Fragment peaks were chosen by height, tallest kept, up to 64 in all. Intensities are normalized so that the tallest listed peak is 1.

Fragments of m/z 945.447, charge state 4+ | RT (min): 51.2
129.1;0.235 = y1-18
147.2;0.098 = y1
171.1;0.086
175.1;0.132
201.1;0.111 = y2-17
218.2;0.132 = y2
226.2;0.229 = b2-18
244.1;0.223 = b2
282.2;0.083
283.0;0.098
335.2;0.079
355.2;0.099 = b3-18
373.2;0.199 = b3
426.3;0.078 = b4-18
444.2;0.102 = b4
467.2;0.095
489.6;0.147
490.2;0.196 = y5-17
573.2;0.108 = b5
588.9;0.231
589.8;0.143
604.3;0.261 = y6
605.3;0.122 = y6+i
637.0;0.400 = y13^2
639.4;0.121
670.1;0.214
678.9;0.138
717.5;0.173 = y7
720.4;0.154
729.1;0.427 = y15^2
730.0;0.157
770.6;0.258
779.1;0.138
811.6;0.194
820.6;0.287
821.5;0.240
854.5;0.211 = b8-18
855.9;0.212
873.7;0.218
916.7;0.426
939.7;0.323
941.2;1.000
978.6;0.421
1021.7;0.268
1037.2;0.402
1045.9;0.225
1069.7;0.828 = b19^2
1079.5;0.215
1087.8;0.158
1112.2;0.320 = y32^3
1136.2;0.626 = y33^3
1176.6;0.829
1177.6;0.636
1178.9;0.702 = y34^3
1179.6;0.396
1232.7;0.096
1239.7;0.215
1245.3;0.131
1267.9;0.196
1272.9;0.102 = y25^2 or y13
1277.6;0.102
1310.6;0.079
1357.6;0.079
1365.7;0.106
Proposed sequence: DKEAEADLSFQSFHSTQTDLAPSPGKASDIPSSDAK isolated at M+1
Certainty: low
Other candidates: DKEAEADLSFQSFHSTQ(+0.98)TDLAPSPGKASDIPSSDAK [very low]; DKEAEADLSFQ(+0.98)SFHSTQTDLAPSPGKASDIPSSDAK [very low]

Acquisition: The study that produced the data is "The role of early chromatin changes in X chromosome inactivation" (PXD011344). The biological source of the sample is Mus musculus. The protease here was trypsin. Measured on Orbitrap Fusion (HCD). Fragments were measured at unit resolution, so match them within 0.5 m/z.